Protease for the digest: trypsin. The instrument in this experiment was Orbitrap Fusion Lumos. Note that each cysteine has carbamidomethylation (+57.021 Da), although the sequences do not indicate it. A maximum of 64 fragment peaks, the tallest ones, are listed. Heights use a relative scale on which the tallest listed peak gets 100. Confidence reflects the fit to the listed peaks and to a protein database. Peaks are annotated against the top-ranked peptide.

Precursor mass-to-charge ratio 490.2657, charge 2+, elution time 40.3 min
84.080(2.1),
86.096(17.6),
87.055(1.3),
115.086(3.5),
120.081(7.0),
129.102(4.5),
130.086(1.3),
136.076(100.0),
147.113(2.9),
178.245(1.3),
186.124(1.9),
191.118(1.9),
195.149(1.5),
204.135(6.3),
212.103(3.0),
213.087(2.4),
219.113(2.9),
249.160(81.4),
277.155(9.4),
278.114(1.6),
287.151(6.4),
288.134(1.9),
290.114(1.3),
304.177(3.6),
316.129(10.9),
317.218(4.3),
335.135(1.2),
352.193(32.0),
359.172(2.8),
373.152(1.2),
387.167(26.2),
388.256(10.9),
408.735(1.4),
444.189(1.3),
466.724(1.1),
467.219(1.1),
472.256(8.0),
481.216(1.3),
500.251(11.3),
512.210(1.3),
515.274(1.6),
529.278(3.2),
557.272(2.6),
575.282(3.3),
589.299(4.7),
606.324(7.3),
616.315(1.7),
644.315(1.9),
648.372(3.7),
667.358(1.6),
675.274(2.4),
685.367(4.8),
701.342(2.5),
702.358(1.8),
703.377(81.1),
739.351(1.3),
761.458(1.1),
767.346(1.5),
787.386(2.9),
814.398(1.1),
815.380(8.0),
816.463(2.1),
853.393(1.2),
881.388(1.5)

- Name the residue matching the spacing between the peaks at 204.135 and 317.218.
  The gap is 113.083, which matches leucine or isoleucine (L/I), residue mass 113.084.

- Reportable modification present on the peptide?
  Yes, it carries dioxidation on W4.

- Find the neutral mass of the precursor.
  The m/z less the proton mass (1.00728), all multiplied by 2, is 978.517 Da.

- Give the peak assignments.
  y1	147.113
y2	204.135
y3	317.218
y4	388.256
y5	606.324
y6	703.377
y6++	352.193
y7	816.463
y7++	408.735
b2	277.155
y1-H2O	129.102
y1-NH3	130.086
y2-H2O	186.124
y5-NH3	589.299
a2	249.160
internal-PW(+31.99)-CO	288.134
internal-W(+31.99)A	290.114
internal-PW(+31.99)	316.129
internal-PW(+31.99)A	387.167
internal-LPW(+31.99)A	500.251
internal-PW(+31.99)ALG	557.272
Imm-K-NH3	84.080
Imm-L/I	86.096
Imm-Y	136.076

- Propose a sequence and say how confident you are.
  YLPW(+31.99)ALGK
Match probability: 90%

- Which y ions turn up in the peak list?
  y1, y2, y3, y4, y5, y6 and y7.